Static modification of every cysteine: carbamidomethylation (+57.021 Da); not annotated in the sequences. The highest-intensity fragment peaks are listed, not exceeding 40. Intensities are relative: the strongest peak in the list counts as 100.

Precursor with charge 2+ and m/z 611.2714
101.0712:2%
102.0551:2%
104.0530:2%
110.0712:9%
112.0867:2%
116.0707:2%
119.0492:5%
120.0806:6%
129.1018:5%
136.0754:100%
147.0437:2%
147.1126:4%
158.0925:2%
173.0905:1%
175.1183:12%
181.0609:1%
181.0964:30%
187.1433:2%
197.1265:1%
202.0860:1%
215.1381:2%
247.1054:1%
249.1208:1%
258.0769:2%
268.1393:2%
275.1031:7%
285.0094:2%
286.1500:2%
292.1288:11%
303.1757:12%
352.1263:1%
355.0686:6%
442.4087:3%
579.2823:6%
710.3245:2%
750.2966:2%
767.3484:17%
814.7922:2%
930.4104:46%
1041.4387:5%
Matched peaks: 101.0712 imm Q; 102.0551 imm E; 104.0530 imm M; 112.0867 imm R-17; 120.0806 imm F; 136.0754 imm Y; 158.0925 y1-17; 175.1183 y1; 275.1031 b2-17; 286.1500 y2-17; 292.1288 b2; 303.1757 y2; 579.2823 y4; 710.3245 y5; 767.3484 y6; 930.4104 y7; 1041.4387 y8-17
Interpretation: YQYGMFEQR 0.99
Calculated monoisotopic mass: 1220.5284 Da
Precursor error: -0.2 ppm
Explained intensity: 73%
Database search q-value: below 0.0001
Residues the ladder does not order: Y1-Q2, F6-E7

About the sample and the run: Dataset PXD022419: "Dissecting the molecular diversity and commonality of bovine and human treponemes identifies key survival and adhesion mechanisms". The enzyme used for digestion was trypsin. For these measurements the instrument was Q Exactive.